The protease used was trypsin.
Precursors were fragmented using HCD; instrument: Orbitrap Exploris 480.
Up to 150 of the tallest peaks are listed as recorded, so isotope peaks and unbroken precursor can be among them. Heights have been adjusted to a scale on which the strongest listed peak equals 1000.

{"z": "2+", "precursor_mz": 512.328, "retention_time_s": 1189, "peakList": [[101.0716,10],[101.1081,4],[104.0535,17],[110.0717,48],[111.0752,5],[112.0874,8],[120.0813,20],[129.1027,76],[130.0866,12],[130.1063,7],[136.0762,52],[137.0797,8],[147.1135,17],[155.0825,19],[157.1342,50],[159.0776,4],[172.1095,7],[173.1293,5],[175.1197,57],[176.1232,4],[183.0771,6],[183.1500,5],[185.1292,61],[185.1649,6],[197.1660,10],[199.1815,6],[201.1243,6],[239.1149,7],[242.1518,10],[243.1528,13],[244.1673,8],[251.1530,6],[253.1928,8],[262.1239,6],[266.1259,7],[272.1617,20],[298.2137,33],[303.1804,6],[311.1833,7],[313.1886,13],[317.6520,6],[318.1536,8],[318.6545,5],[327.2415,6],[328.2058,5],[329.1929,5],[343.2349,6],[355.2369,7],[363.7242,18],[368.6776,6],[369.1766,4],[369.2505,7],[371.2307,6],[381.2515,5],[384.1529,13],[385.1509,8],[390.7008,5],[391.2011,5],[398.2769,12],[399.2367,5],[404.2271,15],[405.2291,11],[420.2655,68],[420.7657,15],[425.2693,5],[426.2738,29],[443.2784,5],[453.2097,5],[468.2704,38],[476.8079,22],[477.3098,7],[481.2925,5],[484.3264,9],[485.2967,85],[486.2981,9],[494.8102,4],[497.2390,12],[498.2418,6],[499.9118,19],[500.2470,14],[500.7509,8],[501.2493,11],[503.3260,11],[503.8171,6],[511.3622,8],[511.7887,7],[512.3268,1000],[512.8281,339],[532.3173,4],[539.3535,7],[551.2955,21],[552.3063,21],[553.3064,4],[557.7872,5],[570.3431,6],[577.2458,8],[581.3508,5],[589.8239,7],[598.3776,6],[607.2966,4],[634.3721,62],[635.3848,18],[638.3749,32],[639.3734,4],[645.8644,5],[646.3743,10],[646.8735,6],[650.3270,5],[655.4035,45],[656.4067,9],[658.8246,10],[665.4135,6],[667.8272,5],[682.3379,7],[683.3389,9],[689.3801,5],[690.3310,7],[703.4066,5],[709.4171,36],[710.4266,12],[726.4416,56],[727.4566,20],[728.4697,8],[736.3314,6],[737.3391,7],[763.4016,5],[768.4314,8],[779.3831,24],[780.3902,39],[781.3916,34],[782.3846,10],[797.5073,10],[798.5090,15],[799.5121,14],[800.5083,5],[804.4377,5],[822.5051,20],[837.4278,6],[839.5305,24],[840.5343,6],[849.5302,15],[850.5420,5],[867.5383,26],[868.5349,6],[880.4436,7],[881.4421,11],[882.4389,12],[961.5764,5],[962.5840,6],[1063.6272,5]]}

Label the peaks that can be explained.
Imm-R-NH3 (112.0874) | int. PG (155.0825) | a2 (157.1342) | y1 (175.1197) | y1 M+1 (176.1232) | b2 (185.1292) | int. LAG (242.1518) | b3 (298.2137) | int. PGR (311.1833) | y6²⁺ (328.2058) | int. LLAG (355.2369) | y7²⁺ (363.7242) | b4 (369.2505) | a5 (398.2769) | y8²⁺ (420.2655) | y8²⁺ M+1 (420.7657) | b9²⁺ (425.2693) | b5 (426.2738) | y4-NH3 (468.2704) | y9²⁺ (476.8079) | y9²⁺ M+1 (477.3098) | y4 (485.2967) | y4 M+1 (486.2981) | p-H2O²⁺ (503.3260) | p-NH3²⁺ (503.8171) | a6 (511.3622) | p²⁺ (512.3268) | p²⁺ M+1 (512.8281) | b6 (539.3535) | y5-NH3 (581.3508) | y5 (598.3776) | y6-NH3 (638.3749) | y6-NH3 M+1 (639.3734) | y6 (655.4035) | y6 M+1 (656.4067) | y7-NH3 (709.4171) | y7-NH3 M+1 (710.4266) | y7 (726.4416) | y8-NH3 (822.5051) | y8 (839.5305) | y8 M+1 (840.5343) | b9 (849.5302)

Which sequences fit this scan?
ALLAGIPGRR
Match confidence: 99%
Further peaks fit a co-eluting peptide: QASDLHTPMFTQR (3+, m/z 511.25): y2 (303.1804) | y3 (404.2271) | y4 (551.2955) | y5 (682.3379) | y7 (880.4436)